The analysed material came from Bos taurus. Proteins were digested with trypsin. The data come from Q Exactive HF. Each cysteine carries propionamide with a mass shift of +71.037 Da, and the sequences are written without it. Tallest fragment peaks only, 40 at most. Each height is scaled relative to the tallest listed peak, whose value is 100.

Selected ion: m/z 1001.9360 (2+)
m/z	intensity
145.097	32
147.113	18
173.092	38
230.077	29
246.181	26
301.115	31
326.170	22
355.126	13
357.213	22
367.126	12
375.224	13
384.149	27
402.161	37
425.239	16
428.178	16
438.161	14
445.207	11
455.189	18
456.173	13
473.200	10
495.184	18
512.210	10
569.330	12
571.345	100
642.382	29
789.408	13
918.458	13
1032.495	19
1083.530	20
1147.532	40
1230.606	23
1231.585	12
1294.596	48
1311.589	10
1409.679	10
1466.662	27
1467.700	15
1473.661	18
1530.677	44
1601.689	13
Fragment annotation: 145.097 a2; 147.113 y1; 173.092 b2; 230.077 int ND; 246.181 y2; 301.115 int AND; 326.170 int PVE; 357.213 y3-18; 375.224 y3; 384.149 b4-18; 402.161 b4; 425.239 int PVEV; 445.207 a5; 455.189 b5-18; 456.173 b5-17; 473.200 b5; 512.210 b6-18; 571.345 y5; 642.382 y6; 1473.661 y12; 1530.677 y13
Interpretation: TANDAGYFDNEM(diox)APVEVK
Certainty: 0.85
PTMs: dioxidation on M12
Molecular formula: C85H127N21O33S
Calculated mass: 2001.8626 Da
Precursor mass error: -2.6 ppm